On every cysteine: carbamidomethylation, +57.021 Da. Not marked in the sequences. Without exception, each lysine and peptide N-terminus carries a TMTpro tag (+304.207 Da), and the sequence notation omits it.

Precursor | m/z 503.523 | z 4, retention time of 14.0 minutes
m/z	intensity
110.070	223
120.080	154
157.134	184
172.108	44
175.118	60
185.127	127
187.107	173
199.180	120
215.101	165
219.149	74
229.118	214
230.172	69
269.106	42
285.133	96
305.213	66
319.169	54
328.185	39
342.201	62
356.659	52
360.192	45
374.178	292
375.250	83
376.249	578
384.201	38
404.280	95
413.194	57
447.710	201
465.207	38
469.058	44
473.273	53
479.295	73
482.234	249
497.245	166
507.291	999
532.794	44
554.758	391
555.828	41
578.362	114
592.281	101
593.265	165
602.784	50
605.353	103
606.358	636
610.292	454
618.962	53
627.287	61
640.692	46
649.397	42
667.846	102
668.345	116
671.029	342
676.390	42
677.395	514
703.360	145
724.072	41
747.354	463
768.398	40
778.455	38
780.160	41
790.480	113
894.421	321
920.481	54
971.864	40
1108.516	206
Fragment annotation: [(175.118, "y(1) +R"), (319.169, "y(3) +SG"), (482.234, "y(4) +Y"), (610.292, "y(5) +Q"), (747.354, "y(6) +H"), (374.178, "y(6)²⁺"), (894.421, "y(7) +F"), (447.710, "y(7)²⁺"), (497.245, "y(8)²⁺ +V"), (1108.516, "y(9) +D"), (554.758, "y(9)²⁺"), (667.846, "y(11)²⁺ +LI"), (703.360, "y(12)²⁺ +A"), (376.249, "b(1) +A"), (507.291, "b(2) +M"), (606.358, "b(3) +V"), (677.395, "b(4) +A"), (790.480, "b(5) +L"), (465.207, "y(4)-NH3"), (592.281, "y(5)-H2O"), (593.265, "y(5)-NH3"), (602.784, "y(10)-NH3²⁺"), (479.295, "a(2)"), (578.362, "a(3)"), (649.397, "a(4)"), (671.029, "precursor³⁺"), (157.134, "internal AL-CO"), (185.127, "internal AL"), (187.107, "internal DV-CO"), (215.101, "internal DV"), (229.118, "internal ID"), (285.133, "internal FH"), (328.185, "internal IDV"), (342.201, "internal LID"), (384.201, "internal VFH"), (413.194, "internal FHQ"), (110.070, "immonium H"), (120.080, "immonium F"), (305.213, "intact tag"), (668.345, "y(11)²⁺ iso1")]
Suggested sequence: AMVALIDVFHQYSGR
Estimated probability: 99%
Mods: only the fixed ones | Molecular formula: C85[13C]7H144N22[15N]2O24S | Monoisotopic mass: 2010.0682 Da | Intensity explained: 86% | Cleavages seen: 13 of 14 | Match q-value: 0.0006 | Source protein: Protein S100-B (S100B, P04271) | Species: Homo sapiens | Neutral mass: 2010.063 Da

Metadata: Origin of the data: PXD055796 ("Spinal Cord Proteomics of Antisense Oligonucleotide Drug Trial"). Sampled organism(s): Homo sapiens. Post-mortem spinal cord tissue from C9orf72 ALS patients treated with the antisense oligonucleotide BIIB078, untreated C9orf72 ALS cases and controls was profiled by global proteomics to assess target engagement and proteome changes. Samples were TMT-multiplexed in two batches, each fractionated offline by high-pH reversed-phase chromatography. The sample: run type: fraction series; material: spinal cord tissue; extract: high-pH reversed-phase peptide fraction; fraction: 43. Proteolysis was carried out with trypsin. Acquired on Orbitrap Astral with HCD.